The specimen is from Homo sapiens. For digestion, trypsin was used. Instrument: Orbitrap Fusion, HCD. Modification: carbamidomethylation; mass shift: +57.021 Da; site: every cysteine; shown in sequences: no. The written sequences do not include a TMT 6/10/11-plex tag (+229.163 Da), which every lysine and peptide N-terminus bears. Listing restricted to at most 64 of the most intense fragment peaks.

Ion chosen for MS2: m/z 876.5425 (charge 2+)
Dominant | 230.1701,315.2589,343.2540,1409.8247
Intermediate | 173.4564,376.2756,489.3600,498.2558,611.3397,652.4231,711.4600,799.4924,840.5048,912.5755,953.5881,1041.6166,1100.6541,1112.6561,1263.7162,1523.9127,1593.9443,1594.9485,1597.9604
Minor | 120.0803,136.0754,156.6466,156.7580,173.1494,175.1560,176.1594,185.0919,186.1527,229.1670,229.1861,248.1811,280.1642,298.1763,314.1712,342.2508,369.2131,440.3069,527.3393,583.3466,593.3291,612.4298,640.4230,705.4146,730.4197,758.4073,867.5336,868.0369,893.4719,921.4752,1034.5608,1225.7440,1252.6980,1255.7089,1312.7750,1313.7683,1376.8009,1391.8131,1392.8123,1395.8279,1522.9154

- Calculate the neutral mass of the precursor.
  1751.070 Da, obtained as 2 × (m/z − 1.00728).

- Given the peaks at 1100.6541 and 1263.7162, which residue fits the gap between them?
  Here the gap is 163.0621, a match for tyrosine (Y) with its residue mass of 163.0633.

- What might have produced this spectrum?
  IPSLAELFYLK
Confidence: high
Other contenders: nothing close

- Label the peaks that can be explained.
  y10 (1409.8247); b1 (343.2540); tag ion (230.1701); a1 (315.2589); y1 (376.2756); y4 (799.4924); y3 (652.4231); y2 (489.3600); y5 (912.5755); y7 (1112.6561); b6 (840.5048); y6 (1041.6166); b8 (1100.6541); b7 (953.5881); b9 (1263.7162); PSLAE internal (498.2558); PSLAEL internal (611.3397); b5 (711.4600); precursor-H2O++ M+1 (868.0369); b4 (640.4230); b3 (527.3393); PSLA internal (369.2131); b10 (1376.8009); y8 (1225.7440); y9 M+1 (1313.7683); y9 (1312.7750); PSL-H2O internal (280.1642); y10++ (705.4146); a4 (612.4298); precursor-H2O++ (867.5336); PS internal (185.0919); PSL internal (298.1763); y10-H2O M+1 (1392.8123); y10-H2O (1391.8131); b2 (440.3069); LAE internal (314.1712); imm F (120.0803); imm Y (136.0754)

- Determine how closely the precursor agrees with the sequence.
  +3.7 ppm, based on a calculated m/z of 876.5392.

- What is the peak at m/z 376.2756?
  The peak at m/z 376.2756 is y1: the last residue (K), charge 1+.